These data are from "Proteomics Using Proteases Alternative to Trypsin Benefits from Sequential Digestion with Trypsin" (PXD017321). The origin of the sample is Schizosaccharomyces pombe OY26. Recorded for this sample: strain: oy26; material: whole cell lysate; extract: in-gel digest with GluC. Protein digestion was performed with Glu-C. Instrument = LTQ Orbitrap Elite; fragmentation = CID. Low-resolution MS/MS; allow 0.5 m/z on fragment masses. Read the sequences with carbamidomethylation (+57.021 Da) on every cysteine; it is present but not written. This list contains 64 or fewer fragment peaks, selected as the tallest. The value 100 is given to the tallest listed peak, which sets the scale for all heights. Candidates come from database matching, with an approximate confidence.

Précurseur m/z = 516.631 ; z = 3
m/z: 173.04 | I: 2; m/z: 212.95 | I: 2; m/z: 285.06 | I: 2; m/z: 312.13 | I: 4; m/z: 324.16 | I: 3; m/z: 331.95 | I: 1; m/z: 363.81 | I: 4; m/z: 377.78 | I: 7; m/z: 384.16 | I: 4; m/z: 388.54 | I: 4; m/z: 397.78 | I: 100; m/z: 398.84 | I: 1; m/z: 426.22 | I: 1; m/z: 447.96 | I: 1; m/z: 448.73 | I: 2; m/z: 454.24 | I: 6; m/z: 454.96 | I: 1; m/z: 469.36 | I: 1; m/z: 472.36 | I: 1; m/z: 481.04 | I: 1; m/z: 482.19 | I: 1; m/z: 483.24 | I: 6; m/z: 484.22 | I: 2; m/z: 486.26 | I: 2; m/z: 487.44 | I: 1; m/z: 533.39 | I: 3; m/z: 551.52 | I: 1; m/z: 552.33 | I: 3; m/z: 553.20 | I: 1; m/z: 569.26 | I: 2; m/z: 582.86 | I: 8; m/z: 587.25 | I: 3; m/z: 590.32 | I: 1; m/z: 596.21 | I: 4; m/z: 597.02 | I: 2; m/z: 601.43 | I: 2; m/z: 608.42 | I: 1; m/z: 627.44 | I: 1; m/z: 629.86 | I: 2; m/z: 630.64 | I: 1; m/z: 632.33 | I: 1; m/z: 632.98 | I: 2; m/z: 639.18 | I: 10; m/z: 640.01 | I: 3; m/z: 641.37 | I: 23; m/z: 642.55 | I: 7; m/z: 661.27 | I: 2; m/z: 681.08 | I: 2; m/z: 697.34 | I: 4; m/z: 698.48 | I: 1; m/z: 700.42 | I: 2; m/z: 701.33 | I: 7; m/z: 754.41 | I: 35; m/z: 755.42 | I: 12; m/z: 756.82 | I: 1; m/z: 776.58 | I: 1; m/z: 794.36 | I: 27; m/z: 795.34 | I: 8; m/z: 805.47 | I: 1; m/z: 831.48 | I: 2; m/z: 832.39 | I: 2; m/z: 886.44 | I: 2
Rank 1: KQIVTALPDVVVHE
Confidence: 99%
Close rivals: n/a
PTMs: none; Theoretical neutral mass: 1546.8719 Da; Backbone bonds with an ion: 5 of 13; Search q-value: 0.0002; Species: Schizosaccharomyces pombe; Neutral mass: 1546.871 Da; Residues whose order the peaks leave open: K1-A6, D9-V10, V12-E14
Peaks accounted for:
m/z: 173.04 | I: 2 <?>; m/z: 212.95 | I: 2 <?>; m/z: 285.06 | I: 2 <?>; m/z: 312.13 | I: 4 <?>; m/z: 324.16 | I: 3 <?>; m/z: 331.95 | I: 1 <?>; m/z: 363.81 | I: 4 <?>; m/z: 377.78 | I: 7 <b7^2>; m/z: 384.16 | I: 4 <y3>; m/z: 388.54 | I: 4 <?>; m/z: 397.78 | I: 100 <y7^2>; m/z: 398.84 | I: 1 <?>; m/z: 426.22 | I: 1 <?>; m/z: 447.96 | I: 1 <?>; m/z: 448.73 | I: 2 <?>; m/z: 454.24 | I: 6 <y8^2>; m/z: 454.96 | I: 1 <?>; m/z: 469.36 | I: 1 <?>; m/z: 472.36 | I: 1 <?>; m/z: 481.04 | I: 1 <?>; m/z: 482.19 | I: 1 <?>; m/z: 483.24 | I: 6 <y4>; m/z: 484.22 | I: 2 <y4 isotope>; m/z: 486.26 | I: 2 <?>; m/z: 487.44 | I: 1 <?>; m/z: 533.39 | I: 3 <b10^2>; m/z: 551.52 | I: 1 <?>; m/z: 552.33 | I: 3 <b5-H2O>; m/z: 553.20 | I: 1 <b5-H2O isotope>; m/z: 569.26 | I: 2 <?>; m/z: 582.86 | I: 8 <b11^2>; m/z: 587.25 | I: 3 <?>; m/z: 590.32 | I: 1 <?>; m/z: 596.21 | I: 4 <?>; m/z: 597.02 | I: 2 <?>; m/z: 601.43 | I: 2 <?>; m/z: 608.42 | I: 1 <?>; m/z: 627.44 | I: 1 <?>; m/z: 629.86 | I: 2 <?>; m/z: 630.64 | I: 1 <?>; m/z: 632.33 | I: 1 <?>; m/z: 632.98 | I: 2 <?>; m/z: 639.18 | I: 10 <?>; m/z: 640.01 | I: 3 <?>; m/z: 641.37 | I: 23 <b6>; m/z: 642.55 | I: 7 <b6 isotope>; m/z: 661.27 | I: 2 <?>; m/z: 681.08 | I: 2 <?>; m/z: 697.34 | I: 4 <y6>; m/z: 698.48 | I: 1 <y6 isotope>; m/z: 700.42 | I: 2 <?>; m/z: 701.33 | I: 7 <?>; m/z: 754.41 | I: 35 <b7>; m/z: 755.42 | I: 12 <b7 isotope>; m/z: 756.82 | I: 1 <?>; m/z: 776.58 | I: 1 <?>; m/z: 794.36 | I: 27 <y7>; m/z: 795.34 | I: 8 <y7 isotope>; m/z: 805.47 | I: 1 <?>; m/z: 831.48 | I: 2 <?>; m/z: 832.39 | I: 2 <?>; m/z: 886.44 | I: 2 <?>